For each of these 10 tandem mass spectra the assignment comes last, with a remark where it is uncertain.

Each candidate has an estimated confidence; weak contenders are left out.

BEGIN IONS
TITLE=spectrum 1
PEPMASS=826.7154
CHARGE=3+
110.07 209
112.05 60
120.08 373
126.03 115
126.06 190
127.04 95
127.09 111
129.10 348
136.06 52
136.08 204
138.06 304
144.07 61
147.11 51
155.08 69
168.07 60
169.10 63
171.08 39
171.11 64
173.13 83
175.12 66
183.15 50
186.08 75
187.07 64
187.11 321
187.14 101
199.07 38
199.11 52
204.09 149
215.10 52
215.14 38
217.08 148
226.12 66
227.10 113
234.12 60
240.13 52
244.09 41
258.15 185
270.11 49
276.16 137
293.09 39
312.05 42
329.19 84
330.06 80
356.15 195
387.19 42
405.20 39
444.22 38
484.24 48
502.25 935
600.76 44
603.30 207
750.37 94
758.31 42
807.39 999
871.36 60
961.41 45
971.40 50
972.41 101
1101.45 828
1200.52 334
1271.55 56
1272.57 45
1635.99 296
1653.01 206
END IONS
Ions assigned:
mz,ion
147.11,y1 +K
276.16,y2 +E
405.20,y3 +E
502.25,y4 +P
603.30,y5 +T
750.37,y6 +F
807.39,y7 +G
215.10,b2 +DV
871.36,b7
972.41,b8 +T
1101.45,b9 +E
1200.52,b10 +V
600.76,b10++
1271.55,b11 +A
129.10,y1-H2O
258.15,y2-H2O
387.19,y3-H2O
484.24,y4-H2O
187.11,a2
171.11,internal-VA
187.07,internal-AD
187.14,internal-TL-CO
199.07,internal-DT-H2O
199.11,internal-TP
215.14,internal-TL
217.08,internal-DT
227.10,internal-PE
356.15,internal-PEE
110.07,imm. H
120.08,imm. F
First choice: DVEEFHNTEVAADTLGFTPEEK, almost certain

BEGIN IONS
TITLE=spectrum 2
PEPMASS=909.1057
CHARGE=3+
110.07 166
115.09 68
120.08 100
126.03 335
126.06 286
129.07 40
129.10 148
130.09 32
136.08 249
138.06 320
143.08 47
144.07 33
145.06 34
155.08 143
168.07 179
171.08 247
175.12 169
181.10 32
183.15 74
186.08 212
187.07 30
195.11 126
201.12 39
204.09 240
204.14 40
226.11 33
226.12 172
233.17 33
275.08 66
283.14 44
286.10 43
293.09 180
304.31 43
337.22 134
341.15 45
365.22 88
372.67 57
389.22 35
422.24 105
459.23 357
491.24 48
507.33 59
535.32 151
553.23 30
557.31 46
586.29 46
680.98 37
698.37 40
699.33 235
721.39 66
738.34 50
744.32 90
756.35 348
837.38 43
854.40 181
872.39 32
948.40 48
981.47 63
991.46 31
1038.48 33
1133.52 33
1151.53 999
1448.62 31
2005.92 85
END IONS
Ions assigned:
mz,ion
204.14,y2 +GK
586.29,y6
699.33,y7 +P(ox)
756.35,y8 +G
981.47,y10 +PQ
491.24,y10++
1038.48,y11 +G
1151.53,y12 +P(ox)
187.07,b2 +GE
341.15,b4 +PG
721.39,b8
129.10,y1-H2O
130.09,y1-NH3
738.34,y8-H2O
1133.52,y12-H2O
1448.62,y15-NH3
283.14,internal-GPQ
365.22,internal-PGPI
422.24,internal-PGPIG
535.32,internal-PGPIGI
553.23,internal-P(ox)P(ox)GPDG
First choice: GEPGPIGIP(ox)GLAGQQGEP(ox)GPQGP(ox)P(ox)GPDGK, less likely

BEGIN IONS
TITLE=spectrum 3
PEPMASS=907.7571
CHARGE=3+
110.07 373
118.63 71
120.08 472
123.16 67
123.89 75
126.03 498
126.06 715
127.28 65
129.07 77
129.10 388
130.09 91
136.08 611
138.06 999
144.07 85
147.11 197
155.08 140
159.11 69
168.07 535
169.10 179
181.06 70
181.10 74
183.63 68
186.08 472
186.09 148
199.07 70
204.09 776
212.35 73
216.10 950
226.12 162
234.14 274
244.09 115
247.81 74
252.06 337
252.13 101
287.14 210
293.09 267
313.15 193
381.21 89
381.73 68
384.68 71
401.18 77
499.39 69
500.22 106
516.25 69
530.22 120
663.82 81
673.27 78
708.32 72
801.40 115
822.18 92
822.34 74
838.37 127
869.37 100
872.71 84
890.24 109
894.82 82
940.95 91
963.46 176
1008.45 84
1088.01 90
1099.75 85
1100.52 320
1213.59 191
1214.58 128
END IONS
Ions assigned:
mz,ion
147.11,y1 +K
234.14,y2 +S
381.21,y3 +F
963.46,y8
1100.52,y9 +H
1213.59,y10 +L
801.40,y14++
216.10,b2 +SQ
287.14,b3 +A
401.18,b4 +N
530.22,b5 +E
129.10,y1-H2O
130.09,y1-NH3
1088.01,y19-NH3++
199.07,b2-NH3
313.15,internal-PTN
110.07,imm. H
120.08,imm. F
136.08,imm. Y
First choice: SQANEPTNYDTSSILHYANYAFSK, highly likely

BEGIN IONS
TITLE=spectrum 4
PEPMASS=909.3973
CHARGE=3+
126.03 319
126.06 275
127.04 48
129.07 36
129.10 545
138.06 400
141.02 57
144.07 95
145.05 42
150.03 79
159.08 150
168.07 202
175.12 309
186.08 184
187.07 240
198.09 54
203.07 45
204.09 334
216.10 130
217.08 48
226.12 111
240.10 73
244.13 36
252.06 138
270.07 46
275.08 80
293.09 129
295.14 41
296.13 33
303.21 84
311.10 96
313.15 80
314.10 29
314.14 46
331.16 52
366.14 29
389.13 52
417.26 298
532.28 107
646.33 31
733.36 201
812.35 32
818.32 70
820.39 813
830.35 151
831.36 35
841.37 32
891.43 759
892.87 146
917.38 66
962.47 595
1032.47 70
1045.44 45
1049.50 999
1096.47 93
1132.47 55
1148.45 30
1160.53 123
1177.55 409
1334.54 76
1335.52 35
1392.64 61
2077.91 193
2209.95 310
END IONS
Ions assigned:
mz,ion
175.12,y1 +R
303.21,y2 +K
417.26,y3 +N
532.28,y4 +D
646.33,y5 +N
733.36,y6 +S
820.39,y7 +S
891.43,y8 +A
962.47,y9 +A
1049.50,y10 +S
1177.55,y11 +Q
1392.64,y13 +SQ
841.37,y16++ +SSN(deam)
2209.95,y21
187.07,b2 +GE
389.13,b4 +SD
830.35,b8
917.38,b9 +S
1045.44,b10 +Q
1132.47,b11 +S
1334.54,b13 +SN(deam)
1032.47,y10-NH3
1160.53,y11-NH3
1096.47,y21-H2O++
812.35,b8-H2O
159.08,a2
198.09,internal-SQ-H2O
203.07,internal-SD
216.10,internal-SQ
217.08,internal-ES
244.13,internal-DK
296.13,internal-PSE-H2O
313.15,internal-SDK-H2O
314.14,internal-PSE
331.16,internal-SDK
First choice: GESDKPSESQSSN(deam)SQQSAASSNDNKR, highly likely

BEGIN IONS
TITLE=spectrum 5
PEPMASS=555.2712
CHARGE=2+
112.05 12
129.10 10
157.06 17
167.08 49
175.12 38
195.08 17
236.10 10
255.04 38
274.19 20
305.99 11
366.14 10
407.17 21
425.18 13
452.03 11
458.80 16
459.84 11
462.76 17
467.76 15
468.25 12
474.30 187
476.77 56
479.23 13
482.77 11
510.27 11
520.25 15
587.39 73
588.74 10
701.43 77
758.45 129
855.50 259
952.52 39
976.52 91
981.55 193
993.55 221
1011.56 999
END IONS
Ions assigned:
mz,ion
175.12,y1 +R
274.19,y2 +V
474.30,y4 +SI
587.39,y5 +I
701.43,y6 +N
758.45,y7 +G
855.50,y8 +P
255.04,b2 +SS(ph)
462.76,y9-H3PO4++
157.06,b2-H3PO4
425.18,b5-H3PO4
First choice: SS(ph)PGNISIVR, highly likely

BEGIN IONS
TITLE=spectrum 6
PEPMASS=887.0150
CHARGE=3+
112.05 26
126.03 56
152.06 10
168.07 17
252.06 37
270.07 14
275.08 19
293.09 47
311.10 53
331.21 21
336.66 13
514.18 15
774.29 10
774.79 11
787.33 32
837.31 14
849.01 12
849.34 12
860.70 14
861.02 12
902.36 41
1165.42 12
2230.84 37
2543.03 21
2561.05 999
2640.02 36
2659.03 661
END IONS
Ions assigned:
mz,ion
331.21,y3 +GVR
336.66,b5++
787.33,b6 +D
902.36,b7 +D
774.29,b12++
837.31,b14-H3PO4++
2230.84,b19-H3PO4
2659.03,precursor
774.79,b12++ isotope
First choice: RRDEDDDEEEEEGS(ph)LEAEN(deam)GVR, highly likely

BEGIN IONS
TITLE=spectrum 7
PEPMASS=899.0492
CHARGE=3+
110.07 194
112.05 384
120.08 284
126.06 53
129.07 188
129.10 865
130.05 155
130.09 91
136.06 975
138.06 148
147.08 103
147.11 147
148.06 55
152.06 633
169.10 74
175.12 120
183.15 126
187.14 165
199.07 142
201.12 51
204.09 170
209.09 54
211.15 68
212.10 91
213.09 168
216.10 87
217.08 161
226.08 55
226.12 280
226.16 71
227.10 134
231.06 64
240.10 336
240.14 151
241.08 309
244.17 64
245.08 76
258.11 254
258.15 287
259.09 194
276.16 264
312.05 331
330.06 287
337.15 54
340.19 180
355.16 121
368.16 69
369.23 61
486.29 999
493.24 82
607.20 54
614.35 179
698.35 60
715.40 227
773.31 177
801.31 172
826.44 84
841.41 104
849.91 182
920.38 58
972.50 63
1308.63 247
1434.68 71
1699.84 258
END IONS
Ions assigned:
mz,ion
147.11,y1 +K
276.16,y2 +E
486.29,y4 +PI
614.35,y6 +GA
715.40,y7 +T
972.50,y9 +EQ
773.31,b7
920.38,b8 +F
129.10,y1-H2O
130.09,y1-NH3
258.15,y2-H2O
826.44,y8-NH3
226.12,b2-NH3
340.19,internal-PIE
120.08,imm. F
First choice: KNQDDGDFDDNDTNQEQTGAPIEK isolated at M+1, about even; or KNQDDGDFDDN(deam)DTNQEQTGAPIEK, less likely; or KNQDDGDFDDNDTN(deam)QEQTGAPIEK, less likely
The 1 Da shift has two readings: isotope or deamidation.

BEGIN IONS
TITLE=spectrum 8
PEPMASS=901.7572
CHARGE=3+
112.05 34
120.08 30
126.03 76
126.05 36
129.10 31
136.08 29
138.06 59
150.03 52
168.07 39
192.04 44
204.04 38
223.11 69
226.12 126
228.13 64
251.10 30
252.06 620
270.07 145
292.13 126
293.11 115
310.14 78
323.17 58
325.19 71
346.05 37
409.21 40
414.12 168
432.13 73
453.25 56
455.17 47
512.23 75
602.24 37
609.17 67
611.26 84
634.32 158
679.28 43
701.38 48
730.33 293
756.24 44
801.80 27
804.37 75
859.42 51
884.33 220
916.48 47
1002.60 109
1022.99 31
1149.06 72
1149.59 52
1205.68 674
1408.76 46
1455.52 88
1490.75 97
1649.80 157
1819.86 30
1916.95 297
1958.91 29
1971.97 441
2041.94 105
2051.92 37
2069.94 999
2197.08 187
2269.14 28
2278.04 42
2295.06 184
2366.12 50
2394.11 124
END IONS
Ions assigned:
mz,ion
310.14,y2 +QY
409.21,y3 +V
634.32,y5 +PQ
251.10,b2 +SY
916.48,b8
2069.94,b18
2295.06,b20 +PQ
2394.11,b21 +V
292.13,y2-H2O
293.11,y2-NH3
1149.59,y20-H3PO4++
1649.80,b15-H3PO4
1971.97,b18-H3PO4
2051.92,b18-H2O
2197.08,b20-H3PO4
2278.04,b20-NH3
223.11,a2
2041.94,a18
2366.12,a21
323.17,internal-PPQ
325.19,internal-PQV
453.25,internal-QPQV
136.08,imm. Y
First choice: SYGEPIRIPSQQSHS(ph)PPQPQVQY, more likely than not; or SYGEPIRIPSQQS(ph)HSPPQPQVQY, less likely; or SYGEPIRIPS(ph)QQSHSPPQPQVQY, less likely
Localization is not certain.

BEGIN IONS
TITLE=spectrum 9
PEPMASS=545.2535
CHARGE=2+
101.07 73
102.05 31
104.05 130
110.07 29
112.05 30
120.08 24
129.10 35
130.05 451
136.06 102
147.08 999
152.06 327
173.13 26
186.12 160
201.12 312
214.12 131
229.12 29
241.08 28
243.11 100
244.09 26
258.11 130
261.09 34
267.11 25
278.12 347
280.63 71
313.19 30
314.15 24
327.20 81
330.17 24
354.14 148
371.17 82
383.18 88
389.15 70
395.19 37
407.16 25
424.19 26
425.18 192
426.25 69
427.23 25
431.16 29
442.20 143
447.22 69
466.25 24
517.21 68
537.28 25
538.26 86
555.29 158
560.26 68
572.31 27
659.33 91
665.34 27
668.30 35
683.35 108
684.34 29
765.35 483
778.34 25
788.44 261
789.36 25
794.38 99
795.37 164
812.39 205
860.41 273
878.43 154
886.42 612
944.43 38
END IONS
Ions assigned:
mz,ion
147.08,y1 +Q
278.12,y2 +M
407.16,y3 +E
243.11,b2 +QN
371.17,b3 +Q
442.20,b4 +A
555.29,b5 +L
683.35,b6 +Q
812.39,b7 +E
130.05,y1-NH3
261.09,y2-NH3
389.15,y3-H2O
517.21,y4-H2O
354.14,b3-NH3
424.19,b4-H2O
425.18,b4-NH3
537.28,b5-H2O
538.26,b5-NH3
665.34,b6-H2O
794.38,b7-H2O
795.37,b7-NH3
101.07,a1
258.11,internal-QE
313.19,internal-QAL
314.15,internal-NQA
427.23,internal-NQAL
102.05,imm. E
104.05,imm. M
First choice: QNQALQEMQ, almost certain

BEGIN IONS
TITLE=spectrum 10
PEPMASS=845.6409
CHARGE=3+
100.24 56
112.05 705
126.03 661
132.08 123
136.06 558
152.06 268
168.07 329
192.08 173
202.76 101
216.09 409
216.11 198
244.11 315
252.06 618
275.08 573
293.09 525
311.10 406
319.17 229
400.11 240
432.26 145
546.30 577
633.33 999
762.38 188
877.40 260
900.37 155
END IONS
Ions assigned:
mz,ion
319.17,y3 +SGR
432.26,y4 +L
546.30,y6 +GG
633.33,y7 +S
762.38,y8 +E
877.40,y9 +D
900.37,b8
First choice: VSFRGS(ph)DAES(ph)DDDDDESGGLSGR isolated at M+2, about even; or VS(ph)FRGSDAES(ph)DDDDDESGGLSGR isolated at M+2, about even; or VS(ph)FRGS(ph)DAESDDDDDESGGLSGR isolated at M+2, less likely
Localization is not certain.

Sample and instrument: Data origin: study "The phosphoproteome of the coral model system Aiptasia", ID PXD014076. The sample was prepared from Exaiptasia diaphana. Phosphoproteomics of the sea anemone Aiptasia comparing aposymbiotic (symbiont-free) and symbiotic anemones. The digestion used trypsin. Note that fragments of known charge are reported as if singly charged.